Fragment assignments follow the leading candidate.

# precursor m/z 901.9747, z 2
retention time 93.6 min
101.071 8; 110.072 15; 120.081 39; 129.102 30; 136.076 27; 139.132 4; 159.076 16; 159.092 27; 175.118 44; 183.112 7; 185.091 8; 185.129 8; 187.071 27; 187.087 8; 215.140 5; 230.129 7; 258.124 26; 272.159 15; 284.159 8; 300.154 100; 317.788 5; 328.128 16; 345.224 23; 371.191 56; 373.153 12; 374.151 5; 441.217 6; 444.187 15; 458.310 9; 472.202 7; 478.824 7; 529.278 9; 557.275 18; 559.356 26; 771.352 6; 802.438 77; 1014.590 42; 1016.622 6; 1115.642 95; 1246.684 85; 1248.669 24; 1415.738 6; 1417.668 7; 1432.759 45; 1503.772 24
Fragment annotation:
m/z 175.118: y(1)
m/z 345.224: y(3)
m/z 458.310: y(4)
m/z 559.356: y(5)
m/z 802.438: y(7)
m/z 1014.590: y(9)
m/z 1115.642: y(10)
m/z 1246.684: y(11)
m/z 1432.759: y(12)
m/z 187.071: b(2)
m/z 300.154: b(3)
m/z 371.191: b(4)
m/z 557.275: b(5)
m/z 1415.738: y(12)-NH3
m/z 771.352: b(7)-H2O
m/z 159.076: a(2)
m/z 272.159: a(3)
m/z 529.278: a(5)
m/z 185.129: AI internal
m/z 215.140: TL internal
m/z 230.129: AW-CO internal
m/z 258.124: AW internal
m/z 159.092: W immonium
Peptide: DAIAWMTLVNETLGIR
Match confidence: 99%
Modifications: none; Molecular formula: C80H131N21O24S; Mass error: -2.7 ppm; Matched intensity: 73%; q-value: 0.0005; Stretches of unproven order: D1-A2, L8-V9, N10-E11, G14-I15

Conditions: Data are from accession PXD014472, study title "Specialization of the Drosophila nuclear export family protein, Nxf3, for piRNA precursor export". Sample from Drosophila melanogaster. Sample conditions: strain: w1118; material: ovary; genotype: wild type (control); time: 3-5 days old; treatment: Nxf3 immunoprecipitation; extract: anti-Nxf3 immunoprecipitate, on-bead trypsin digest. Digestion enzyme: trypsin. For these measurements the instrument was Q Exactive HF and fragmentation was done by HCD.